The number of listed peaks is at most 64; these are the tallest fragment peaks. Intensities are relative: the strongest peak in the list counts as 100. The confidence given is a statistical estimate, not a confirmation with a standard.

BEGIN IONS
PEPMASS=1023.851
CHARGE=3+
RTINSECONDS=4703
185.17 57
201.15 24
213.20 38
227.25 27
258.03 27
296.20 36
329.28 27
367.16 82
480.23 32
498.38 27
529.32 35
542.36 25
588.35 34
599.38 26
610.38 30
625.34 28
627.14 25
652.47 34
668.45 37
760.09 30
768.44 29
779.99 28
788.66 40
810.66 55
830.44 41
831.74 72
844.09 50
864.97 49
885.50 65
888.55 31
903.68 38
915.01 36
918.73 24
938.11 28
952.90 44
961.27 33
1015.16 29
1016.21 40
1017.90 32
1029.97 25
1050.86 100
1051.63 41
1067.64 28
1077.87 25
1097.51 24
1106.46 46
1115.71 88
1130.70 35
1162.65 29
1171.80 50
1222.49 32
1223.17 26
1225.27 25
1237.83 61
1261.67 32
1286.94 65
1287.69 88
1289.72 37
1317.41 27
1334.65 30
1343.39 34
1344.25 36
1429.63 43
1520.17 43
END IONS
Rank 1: IVTALETLEAEATGPFHPDAPKEAGTFEK 0.90
Mods: none | Chemical formula: C138H213N33O46 | Share of listed intensity explained: 31% | Bonds covered: 10 of 28 | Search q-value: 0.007 | Protein: coproporphyrinogen oxidase (hemF, A0A2N9AY61) | Position in protein: 33-61 | Taxon: Methylorubrum extorquens | Order not shown by the fragments: I1-V2, T3-A4, L8-E9, E11-A12, T13-H17, P18-E23, A24-K29
Peak annotations: 1050.86 (y20++), 1286.94 (y24++), 185.17 (a2+), 1171.80 (y22++), 1429.63 (y27++), 213.20 (b2+), 1289.72 (y12+), 296.20 (b3-H2O+), 915.01 (y17++), 652.47 (y6+), 1343.39 (y25++), 1017.90 (parent-H2O+++), 1222.49 (y23++), 610.38 (y17+++ or b6-NH3+), 1162.65 (y22-H2O++), 1015.16 (y19++), 258.03 (y2-H2O+), 498.38 (b5+), 599.38 (a6+), 627.14 (b6+)

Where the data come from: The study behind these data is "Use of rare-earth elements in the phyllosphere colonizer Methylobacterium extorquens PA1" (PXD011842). The sample material stems from Methylorubrum extorquens PA1. Sample details: strain: PA1; material: bacterial cells. Enzymatic digestion was performed using trypsin. Which instrument and fragmentation? Orbitrap Fusion and HCD. Fragment masses are of low resolution, good to about 0.5 m/z.